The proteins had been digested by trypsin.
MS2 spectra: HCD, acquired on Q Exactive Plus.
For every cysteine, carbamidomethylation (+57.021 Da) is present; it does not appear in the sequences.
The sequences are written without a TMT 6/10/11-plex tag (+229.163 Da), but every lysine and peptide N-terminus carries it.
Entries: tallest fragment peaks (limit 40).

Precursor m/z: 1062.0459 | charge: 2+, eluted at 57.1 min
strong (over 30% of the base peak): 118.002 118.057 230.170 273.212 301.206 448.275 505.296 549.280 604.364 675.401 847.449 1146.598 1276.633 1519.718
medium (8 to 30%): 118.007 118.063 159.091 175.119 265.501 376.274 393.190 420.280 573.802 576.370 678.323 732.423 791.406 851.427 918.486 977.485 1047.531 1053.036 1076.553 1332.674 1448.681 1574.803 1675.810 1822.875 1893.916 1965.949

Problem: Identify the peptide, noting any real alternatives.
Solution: AFGVAGDAEVWLEGVMSR (prob. 99%)

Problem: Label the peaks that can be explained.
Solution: y1 at 175.119, y3 at 393.190, y5 at 549.280, y6 at 678.323, y7 at 791.406, y8 at 977.485, y9 at 1076.553, y11 at 1276.633, y13 at 1448.681, y14 at 1519.718, y16 at 1675.810, y17 at 1822.875, b1 at 301.206, b2 at 448.275, b3 at 505.296, b4 at 604.364, b5 at 675.401, b6 at 732.423, b7 at 847.449, b8 at 918.486, b9 at 1047.531, b10 at 1146.598, b11 at 1332.674, b13 at 1574.803, a1 at 273.212, a2 at 420.280, a4 at 576.370, p-H2O++ at 1053.036, W immonium at 159.091, intact tag at 230.170